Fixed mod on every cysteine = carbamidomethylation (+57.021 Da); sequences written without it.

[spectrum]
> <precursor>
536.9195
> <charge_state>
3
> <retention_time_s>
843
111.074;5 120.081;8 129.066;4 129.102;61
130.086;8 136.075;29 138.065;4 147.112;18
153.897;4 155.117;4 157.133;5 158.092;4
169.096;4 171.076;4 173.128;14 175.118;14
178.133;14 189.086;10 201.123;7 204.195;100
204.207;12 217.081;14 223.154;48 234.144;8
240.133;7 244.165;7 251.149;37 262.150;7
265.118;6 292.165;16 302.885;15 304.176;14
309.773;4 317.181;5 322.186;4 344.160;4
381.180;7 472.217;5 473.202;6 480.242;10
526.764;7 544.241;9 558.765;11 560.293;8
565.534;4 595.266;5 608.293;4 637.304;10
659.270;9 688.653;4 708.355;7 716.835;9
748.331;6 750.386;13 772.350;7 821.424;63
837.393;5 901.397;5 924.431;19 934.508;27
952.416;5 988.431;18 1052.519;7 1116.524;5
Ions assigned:
ion	m/z
y1 +K	147.112
y2 +S	234.144
y3 +M[Oxidation]	381.180
y4 +Y	544.241
y5 +D	659.270
y6 +L	772.350
y7 +E	901.397
y8 +S	988.431
y9 +K	1116.524
y9++	558.765
y12++ +SEY	748.331
b2 +LS	201.123
b6	708.355
b7 +E	837.393
y1-H2O	129.102
y1-NH3	130.086
y3-CH4SO	317.181
y4-CH4SO	480.242
y8-CH4SO	924.431
y9-CH4SO	1052.519
y9-CH4SO++	526.764
a2	173.128
imm(Y)	136.075
Proposed peptide: LSEYKSELDYM[Oxidation]SK 99%
Mods: oxidation on M11; Elemental formula: C70H109N15O26S; Matched intensity: 34%; Backbone bonds with an ion: 11 of 12; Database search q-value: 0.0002; Organism: Mus musculus; Order taken from the database: E3-Y4
Probable co-eluting peptide: HLALSNNFR (2+, m/z 536.29): y1 175.118, b2 251.149, b3 322.186, y5 637.304, b7 750.386, y7 821.424, y8 934.508

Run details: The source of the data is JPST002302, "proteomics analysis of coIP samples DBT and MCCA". In terms of species, the sample is from Mus musculus. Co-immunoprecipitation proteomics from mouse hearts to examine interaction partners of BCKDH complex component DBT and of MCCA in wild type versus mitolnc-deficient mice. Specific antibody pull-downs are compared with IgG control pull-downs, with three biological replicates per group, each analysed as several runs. Recorded for this sample: genotype: wild type; treatment: anti-MCCA antibody pull-down. Protein digestion was performed with trypsin. The mass spectrometer used was Q Exactive, with HCD as the fragmentation method.